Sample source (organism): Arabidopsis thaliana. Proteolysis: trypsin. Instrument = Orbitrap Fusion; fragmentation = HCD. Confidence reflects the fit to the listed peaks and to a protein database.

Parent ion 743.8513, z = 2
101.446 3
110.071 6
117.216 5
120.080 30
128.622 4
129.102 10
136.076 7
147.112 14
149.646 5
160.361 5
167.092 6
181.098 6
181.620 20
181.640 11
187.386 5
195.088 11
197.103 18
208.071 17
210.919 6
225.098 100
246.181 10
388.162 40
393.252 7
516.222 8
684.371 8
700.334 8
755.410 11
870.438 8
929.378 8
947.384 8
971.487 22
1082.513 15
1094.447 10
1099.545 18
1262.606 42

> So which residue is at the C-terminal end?
K, that is, lysine.

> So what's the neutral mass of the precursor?
(m/z − 1.00728) × 2 = 1485.688 Da.

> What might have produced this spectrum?
SHYQTDAGSFFVK
Certainty: 99%

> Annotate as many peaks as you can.
225.098 b(2), 1262.606 y(11), 388.162 b(3), 120.080 Imm-F, 971.487 y(9), 1099.545 y(10), 197.103 a(2), 1082.513 y(10)-NH3, 147.112 y(1), 755.410 y(7), 246.181 y(2), 1094.447 b(10), 129.102 y(1)-H2O, 684.371 y(6), 929.378 b(9)-H2O, 870.438 y(8), 947.384 b(9), 516.222 b(4), 700.334 y(12)++, 393.252 y(3), 136.076 Imm-Y, 110.071 Imm-H

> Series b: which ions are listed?
b2, b3, b4, b9 and b10.

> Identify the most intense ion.
That peak, m/z 225.098, is b(2): the first 2 residues (SH), charge 1+.

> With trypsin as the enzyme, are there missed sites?
None present.

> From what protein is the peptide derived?
Protein-ribulosamine 3-kinase, chloroplastic (At3g61080, Q9LEW8), residues 66 to 78 (shared; other genes: 2).